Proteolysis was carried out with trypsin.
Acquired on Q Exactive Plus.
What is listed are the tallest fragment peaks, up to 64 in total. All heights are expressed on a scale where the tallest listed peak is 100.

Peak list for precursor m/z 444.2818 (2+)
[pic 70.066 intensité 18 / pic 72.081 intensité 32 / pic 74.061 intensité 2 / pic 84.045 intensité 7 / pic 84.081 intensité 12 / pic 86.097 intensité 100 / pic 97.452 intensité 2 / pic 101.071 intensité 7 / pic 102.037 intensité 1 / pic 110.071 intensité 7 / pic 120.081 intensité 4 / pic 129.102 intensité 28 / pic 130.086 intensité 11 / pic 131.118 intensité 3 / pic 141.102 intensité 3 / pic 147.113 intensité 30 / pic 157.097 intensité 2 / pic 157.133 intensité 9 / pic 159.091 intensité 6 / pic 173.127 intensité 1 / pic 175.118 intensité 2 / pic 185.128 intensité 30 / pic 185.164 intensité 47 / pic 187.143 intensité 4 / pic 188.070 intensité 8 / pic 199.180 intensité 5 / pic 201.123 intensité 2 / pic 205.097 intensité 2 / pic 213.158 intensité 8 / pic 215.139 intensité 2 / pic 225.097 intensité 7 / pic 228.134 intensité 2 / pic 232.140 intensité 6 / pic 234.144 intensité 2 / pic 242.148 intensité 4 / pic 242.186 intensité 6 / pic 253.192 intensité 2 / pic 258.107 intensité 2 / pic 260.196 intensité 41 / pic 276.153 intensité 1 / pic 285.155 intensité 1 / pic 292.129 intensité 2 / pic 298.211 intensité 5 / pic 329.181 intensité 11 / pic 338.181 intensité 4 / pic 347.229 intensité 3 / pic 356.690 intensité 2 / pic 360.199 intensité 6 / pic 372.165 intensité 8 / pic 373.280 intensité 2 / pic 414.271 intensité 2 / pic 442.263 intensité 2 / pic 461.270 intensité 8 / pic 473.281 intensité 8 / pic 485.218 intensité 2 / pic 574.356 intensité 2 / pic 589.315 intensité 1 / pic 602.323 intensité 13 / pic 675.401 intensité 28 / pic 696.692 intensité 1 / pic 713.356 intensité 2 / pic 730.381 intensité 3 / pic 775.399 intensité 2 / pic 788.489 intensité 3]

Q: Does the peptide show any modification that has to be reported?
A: No, none.

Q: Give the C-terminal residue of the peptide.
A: K, lysine.

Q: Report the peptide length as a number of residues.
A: Number of residues: 8.

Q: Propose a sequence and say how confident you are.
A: VITINLSK
Conf.: 99%
Runners-up: none

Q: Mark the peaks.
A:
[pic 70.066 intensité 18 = ? / pic 72.081 intensité 32 = Imm-V / pic 74.061 intensité 2 = Imm-T / pic 84.045 intensité 7 = ? / pic 84.081 intensité 12 = Imm-K-NH3 / pic 86.097 intensité 100 = Imm-L/I / pic 97.452 intensité 2 = ? / pic 101.071 intensité 7 = ? / pic 102.037 intensité 1 = ? / pic 110.071 intensité 7 = ? / pic 120.081 intensité 4 = ? / pic 129.102 intensité 28 = y1-H2O / pic 130.086 intensité 11 = y1-NH3 / pic 131.118 intensité 3 = ? / pic 141.102 intensité 3 = ? / pic 147.113 intensité 30 = y1 / pic 157.097 intensité 2 = ? / pic 157.133 intensité 9 = ? / pic 159.091 intensité 6 = ? / pic 173.127 intensité 1 = int. LS-CO / pic 175.118 intensité 2 = ? / pic 185.128 intensité 30 = ? / pic 185.164 intensité 47 = a2 / pic 187.143 intensité 4 = int. IT-CO / pic 188.070 intensité 8 = ? / pic 199.180 intensité 5 = ? / pic 201.123 intensité 2 = int. LS / pic 205.097 intensité 2 = ? / pic 213.158 intensité 8 = b2 / pic 215.139 intensité 2 = int. IT / pic 225.097 intensité 7 = ? / pic 228.134 intensité 2 = int. IN / pic 232.140 intensité 6 = ? / pic 234.144 intensité 2 = y2 / pic 242.148 intensité 4 = ? / pic 242.186 intensité 6 = ? / pic 253.192 intensité 2 = ? / pic 258.107 intensité 2 = ? / pic 260.196 intensité 41 = ? / pic 276.153 intensité 1 = ? / pic 285.155 intensité 1 = ? / pic 292.129 intensité 2 = ? / pic 298.211 intensité 5 = ? / pic 329.181 intensité 11 = int. TIN / pic 338.181 intensité 4 = ? / pic 347.229 intensité 3 = y3 / pic 356.690 intensité 2 = ? / pic 360.199 intensité 6 = ? / pic 372.165 intensité 8 = ? / pic 373.280 intensité 2 = ? / pic 414.271 intensité 2 = ? / pic 442.263 intensité 2 = int. ITIN / pic 461.270 intensité 8 = y4 / pic 473.281 intensité 8 = ? / pic 485.218 intensité 2 = ? / pic 574.356 intensité 2 = y5 / pic 589.315 intensité 1 = ? / pic 602.323 intensité 13 = ? / pic 675.401 intensité 28 = y6 / pic 696.692 intensité 1 = ? / pic 713.356 intensité 2 = ? / pic 730.381 intensité 3 = ? / pic 775.399 intensité 2 = ? / pic 788.489 intensité 3 = y7]